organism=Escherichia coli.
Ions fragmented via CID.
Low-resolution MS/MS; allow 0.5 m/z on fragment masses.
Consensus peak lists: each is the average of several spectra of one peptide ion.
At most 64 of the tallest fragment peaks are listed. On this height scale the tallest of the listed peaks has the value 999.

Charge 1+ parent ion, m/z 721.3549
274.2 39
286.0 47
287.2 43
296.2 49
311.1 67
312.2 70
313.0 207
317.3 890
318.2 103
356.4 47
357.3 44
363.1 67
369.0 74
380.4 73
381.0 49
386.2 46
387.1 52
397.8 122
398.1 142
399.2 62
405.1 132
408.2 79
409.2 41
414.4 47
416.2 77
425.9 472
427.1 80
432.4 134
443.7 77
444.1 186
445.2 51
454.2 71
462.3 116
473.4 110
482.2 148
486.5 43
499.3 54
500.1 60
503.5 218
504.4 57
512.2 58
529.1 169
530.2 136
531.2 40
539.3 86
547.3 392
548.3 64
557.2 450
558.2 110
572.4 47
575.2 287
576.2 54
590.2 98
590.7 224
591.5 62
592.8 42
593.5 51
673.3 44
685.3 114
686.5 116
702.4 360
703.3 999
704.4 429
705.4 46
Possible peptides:
  MSADGIK | secure, 99%
Calculated monoisotopic mass: 720.3476 Da
Matched intensity: 43%
Species: Escherichia coli
Peak assignments:
| m/z | ion |
|---|---|
| 317.3 | y(3) |
| 405.1 | b(4) |
| 432.4 | y(4) |
| 462.3 | b(5) |
| 503.5 | y(5) |
| 504.4 | y(5)+i |
| 547.3 | a(6) |
| 557.2 | b(6)-H2O |
| 558.2 | b(6)-H2O+i |
| 575.2 | b(6) |
| 576.2 | b(6)+i |
| 703.3 | precursor-H2O |